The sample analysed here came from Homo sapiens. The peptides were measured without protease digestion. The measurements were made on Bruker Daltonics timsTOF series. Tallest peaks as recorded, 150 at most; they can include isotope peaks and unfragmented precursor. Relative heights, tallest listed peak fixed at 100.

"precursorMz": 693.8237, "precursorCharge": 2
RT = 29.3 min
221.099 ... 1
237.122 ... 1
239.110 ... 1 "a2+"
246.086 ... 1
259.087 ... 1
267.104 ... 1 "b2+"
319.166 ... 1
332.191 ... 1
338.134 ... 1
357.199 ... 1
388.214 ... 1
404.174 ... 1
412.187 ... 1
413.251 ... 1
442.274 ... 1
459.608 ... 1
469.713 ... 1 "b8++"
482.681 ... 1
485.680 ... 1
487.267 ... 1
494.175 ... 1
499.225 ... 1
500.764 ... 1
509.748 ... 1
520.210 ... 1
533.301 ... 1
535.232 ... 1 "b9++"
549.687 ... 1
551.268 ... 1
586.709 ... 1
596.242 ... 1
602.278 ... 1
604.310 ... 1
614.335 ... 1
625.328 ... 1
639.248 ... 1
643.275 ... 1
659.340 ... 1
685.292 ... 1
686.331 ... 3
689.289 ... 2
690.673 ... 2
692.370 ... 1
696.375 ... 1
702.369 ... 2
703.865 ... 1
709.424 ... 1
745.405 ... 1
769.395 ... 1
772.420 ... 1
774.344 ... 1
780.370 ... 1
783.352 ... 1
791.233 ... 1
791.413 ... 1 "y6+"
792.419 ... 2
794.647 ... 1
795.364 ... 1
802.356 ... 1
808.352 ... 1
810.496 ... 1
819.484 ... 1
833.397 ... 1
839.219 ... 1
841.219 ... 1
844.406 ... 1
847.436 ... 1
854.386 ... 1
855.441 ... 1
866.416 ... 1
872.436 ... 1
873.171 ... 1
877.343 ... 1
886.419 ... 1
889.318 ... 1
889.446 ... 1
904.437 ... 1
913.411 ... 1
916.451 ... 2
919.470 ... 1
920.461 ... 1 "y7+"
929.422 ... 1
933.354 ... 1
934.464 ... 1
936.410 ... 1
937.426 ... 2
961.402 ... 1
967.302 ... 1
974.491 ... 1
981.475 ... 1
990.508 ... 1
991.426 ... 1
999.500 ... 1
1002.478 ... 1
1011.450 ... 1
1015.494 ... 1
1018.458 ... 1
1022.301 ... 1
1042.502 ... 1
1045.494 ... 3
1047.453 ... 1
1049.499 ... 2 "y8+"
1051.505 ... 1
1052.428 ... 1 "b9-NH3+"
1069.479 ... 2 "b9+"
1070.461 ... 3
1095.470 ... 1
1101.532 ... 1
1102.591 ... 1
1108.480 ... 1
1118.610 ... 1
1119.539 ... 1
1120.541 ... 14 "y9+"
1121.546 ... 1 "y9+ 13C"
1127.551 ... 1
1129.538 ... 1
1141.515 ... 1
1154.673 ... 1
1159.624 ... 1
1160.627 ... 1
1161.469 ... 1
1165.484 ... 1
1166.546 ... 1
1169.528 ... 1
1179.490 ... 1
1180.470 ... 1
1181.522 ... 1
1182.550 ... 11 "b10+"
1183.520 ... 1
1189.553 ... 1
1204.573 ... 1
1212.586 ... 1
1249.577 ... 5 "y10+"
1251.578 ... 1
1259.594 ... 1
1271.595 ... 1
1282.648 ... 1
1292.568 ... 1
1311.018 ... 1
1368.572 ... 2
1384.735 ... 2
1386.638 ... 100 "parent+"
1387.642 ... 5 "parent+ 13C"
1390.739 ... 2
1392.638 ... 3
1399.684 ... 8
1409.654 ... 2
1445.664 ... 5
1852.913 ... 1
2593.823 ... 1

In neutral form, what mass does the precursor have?
The expression (m/z − 1.00728) × 2 evaluates to 1385.633 Da.

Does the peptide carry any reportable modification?
The answer is no.

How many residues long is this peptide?
The peptide has 11 residues.

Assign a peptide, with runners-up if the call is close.
HEAEESRVMLW
Probability: 99%

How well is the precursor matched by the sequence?
The calculated m/z comes out at 693.8272, for an error of -5.0 ppm.

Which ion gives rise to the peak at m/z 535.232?
m/z 535.232 represents b9++, namely the first 9 residues (HEAEESRVM), charge 2+.